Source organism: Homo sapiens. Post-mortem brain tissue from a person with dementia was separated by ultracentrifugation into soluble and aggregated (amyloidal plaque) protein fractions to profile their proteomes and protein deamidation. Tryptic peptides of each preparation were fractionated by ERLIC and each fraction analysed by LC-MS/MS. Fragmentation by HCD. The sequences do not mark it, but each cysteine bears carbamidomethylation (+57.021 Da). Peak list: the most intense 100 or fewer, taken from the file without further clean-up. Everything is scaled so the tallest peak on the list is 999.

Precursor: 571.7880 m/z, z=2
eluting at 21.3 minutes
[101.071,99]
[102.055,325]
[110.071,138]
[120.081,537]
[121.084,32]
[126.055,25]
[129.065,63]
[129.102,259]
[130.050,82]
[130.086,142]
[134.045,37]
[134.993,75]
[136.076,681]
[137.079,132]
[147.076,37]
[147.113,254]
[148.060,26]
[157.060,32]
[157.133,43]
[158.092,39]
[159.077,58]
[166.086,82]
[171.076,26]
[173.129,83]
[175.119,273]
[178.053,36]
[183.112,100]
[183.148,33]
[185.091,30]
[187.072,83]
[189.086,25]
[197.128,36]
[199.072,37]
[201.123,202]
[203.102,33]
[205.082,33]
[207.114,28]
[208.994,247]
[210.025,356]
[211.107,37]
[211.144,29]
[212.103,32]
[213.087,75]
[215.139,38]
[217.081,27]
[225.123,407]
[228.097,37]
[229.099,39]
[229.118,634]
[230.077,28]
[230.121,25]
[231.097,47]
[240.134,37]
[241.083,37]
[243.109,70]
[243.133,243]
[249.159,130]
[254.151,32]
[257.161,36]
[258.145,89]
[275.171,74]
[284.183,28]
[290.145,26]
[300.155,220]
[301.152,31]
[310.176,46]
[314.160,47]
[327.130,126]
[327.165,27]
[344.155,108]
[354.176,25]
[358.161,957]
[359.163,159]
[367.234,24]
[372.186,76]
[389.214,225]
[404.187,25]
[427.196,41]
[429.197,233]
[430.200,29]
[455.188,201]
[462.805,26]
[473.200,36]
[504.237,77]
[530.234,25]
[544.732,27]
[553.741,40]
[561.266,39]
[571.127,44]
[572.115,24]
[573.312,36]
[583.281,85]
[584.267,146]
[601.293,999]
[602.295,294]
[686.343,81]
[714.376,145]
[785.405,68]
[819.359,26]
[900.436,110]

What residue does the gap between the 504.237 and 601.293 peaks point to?
The peaks are 97.056 apart, matching proline (P) with residue mass 97.053.

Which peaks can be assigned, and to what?
y1+ = 147.113, y2+ = 275.171, y3+ = 389.214, y4+ = 504.237, y5+ = 601.293, y5++ = 301.152, y6+ = 714.376, y8+ = 900.436, b1+ = 130.050, b2+ = 243.133, b3+ = 358.161, b4+ = 429.197, y1-H2O+ = 129.102, y1-NH3+ = 130.086, y2-H2O+ = 257.161, y2-NH3+ = 258.145, y3-NH3+ = 372.186, y5-H2O+ = 583.281, y5-NH3+ = 584.267, b2-H2O+ = 225.123, a1+ = 102.055, a2+ = 215.139, int DA-CO = 159.077, int IP-CO = 183.148, int PD-CO = 185.091, int DA = 187.072, int ID-CO = 201.123, int IP = 211.144, int PD = 213.087, int ID = 229.118, int DN = 230.077, int NQ = 243.109, int IDA = 300.155, int PDN = 327.130, int PDNQ = 455.188, Imm-Q = 101.071, int ID iso1 = 230.121, b3+ iso1 = 359.163, b4+ iso1 = 430.200, y5+ iso1 = 602.295

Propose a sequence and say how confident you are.
[Acetyl]-SIDAIPDNQK
Estimated confidence: very high, 99%
Runners-up: n/a

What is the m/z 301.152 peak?
The annotation at m/z 301.152 is y5++, which stands for the last 5 residues (PDNQK), charge 2+.

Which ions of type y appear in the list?
y1, y2, y3, y4, y5, y6 and y8.

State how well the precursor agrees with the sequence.
The mass error is -0.1 ppm, as the calculated m/z is 571.7880.

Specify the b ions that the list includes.
b1, b2, b3 and b4.